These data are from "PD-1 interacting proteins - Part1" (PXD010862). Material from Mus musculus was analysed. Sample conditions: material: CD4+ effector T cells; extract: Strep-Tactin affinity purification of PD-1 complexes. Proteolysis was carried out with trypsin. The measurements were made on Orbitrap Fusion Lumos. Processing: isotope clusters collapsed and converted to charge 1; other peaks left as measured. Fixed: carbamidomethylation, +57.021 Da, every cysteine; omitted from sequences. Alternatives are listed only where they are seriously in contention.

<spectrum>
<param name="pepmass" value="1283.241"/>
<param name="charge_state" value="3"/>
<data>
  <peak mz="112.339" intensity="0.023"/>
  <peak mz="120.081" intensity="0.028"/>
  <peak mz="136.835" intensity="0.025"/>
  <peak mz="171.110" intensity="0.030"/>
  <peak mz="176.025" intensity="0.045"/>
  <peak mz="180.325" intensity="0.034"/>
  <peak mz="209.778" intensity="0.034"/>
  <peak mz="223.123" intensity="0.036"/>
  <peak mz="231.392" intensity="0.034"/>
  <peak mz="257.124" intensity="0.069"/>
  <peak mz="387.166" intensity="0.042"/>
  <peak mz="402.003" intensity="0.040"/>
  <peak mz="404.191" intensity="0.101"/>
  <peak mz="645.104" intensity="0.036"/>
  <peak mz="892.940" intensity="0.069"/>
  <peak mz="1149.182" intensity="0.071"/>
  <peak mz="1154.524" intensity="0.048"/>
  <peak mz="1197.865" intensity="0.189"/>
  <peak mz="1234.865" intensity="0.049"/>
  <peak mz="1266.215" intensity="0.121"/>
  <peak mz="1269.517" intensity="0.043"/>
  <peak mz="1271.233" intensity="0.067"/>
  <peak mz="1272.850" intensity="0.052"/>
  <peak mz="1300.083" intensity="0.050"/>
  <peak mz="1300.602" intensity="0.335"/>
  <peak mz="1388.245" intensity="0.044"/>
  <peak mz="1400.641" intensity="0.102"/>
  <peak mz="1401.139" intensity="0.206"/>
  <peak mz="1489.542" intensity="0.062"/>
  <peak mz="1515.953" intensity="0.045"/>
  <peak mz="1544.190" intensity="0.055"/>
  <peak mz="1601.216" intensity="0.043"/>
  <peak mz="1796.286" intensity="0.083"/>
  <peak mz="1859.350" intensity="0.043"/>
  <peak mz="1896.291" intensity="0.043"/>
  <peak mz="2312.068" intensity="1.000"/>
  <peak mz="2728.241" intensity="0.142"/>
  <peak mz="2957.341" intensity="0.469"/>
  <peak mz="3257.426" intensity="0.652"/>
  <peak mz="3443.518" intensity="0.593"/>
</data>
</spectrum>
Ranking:
#1 QQFWGNEGTAEGTEPSQSERPEEKQTEESSHQAK isolated at M+1 (50%)
#2 QQFWGN[+0.9840]EGTAEGTEPSQSERPEEKQTEESSHQAK (10%)
Assigned peaks for the first candidate: y20+ 2312.068; y23++ 1300.083; y24+ 2728.241; y27+ 2957.341; y30+ 3257.426; y31+ 3443.518; b2+ 257.124; b3+ 404.191; b3-NH3+ 387.166; Imm-F 120.081